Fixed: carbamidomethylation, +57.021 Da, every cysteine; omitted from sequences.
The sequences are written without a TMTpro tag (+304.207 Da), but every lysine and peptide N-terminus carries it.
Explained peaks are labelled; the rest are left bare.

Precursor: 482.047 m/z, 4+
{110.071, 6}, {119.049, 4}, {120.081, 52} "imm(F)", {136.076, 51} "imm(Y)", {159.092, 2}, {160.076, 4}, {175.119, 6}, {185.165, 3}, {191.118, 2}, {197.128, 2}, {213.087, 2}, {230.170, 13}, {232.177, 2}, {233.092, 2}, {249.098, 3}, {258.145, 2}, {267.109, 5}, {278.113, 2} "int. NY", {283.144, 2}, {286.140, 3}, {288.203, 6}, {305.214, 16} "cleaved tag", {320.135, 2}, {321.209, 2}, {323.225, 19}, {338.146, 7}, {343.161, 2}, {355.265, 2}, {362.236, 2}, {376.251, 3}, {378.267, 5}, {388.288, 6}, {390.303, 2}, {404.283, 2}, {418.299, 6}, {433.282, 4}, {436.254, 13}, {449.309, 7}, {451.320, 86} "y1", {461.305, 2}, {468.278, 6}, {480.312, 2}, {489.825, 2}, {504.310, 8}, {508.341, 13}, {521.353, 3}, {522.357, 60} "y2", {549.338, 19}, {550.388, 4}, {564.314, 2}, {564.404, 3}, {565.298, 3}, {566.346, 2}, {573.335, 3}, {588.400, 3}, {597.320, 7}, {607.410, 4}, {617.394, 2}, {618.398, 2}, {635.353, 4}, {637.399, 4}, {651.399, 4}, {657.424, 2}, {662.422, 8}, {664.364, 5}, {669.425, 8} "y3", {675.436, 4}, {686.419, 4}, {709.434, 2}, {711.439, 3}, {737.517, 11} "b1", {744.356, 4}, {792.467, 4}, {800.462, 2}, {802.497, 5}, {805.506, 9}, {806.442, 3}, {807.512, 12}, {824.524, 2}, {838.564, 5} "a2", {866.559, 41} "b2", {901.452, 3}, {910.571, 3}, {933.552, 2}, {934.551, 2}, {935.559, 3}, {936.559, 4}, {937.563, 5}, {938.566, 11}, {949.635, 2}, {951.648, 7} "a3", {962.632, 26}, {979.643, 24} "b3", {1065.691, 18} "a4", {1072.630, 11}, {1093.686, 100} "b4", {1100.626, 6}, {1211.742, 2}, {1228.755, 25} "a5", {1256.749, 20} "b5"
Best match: KELNYFAK
Posterior probability: 99%
Other candidates: none in contention
Elemental formula: C72[13C]21H148N14[15N]6O22
Share of listed intensity explained: 57%
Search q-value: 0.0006
Species: Mus musculus
Precursor neutral mass: 1924.159 Da

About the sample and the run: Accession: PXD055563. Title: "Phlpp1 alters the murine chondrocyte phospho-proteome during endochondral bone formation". Source organism: Mus musculus. Experimental condition: material: chondrocytes; extract: total protein (unenriched); fraction: 06. The proteins underwent trypsin digestion. Acquired on Orbitrap Fusion Lumos.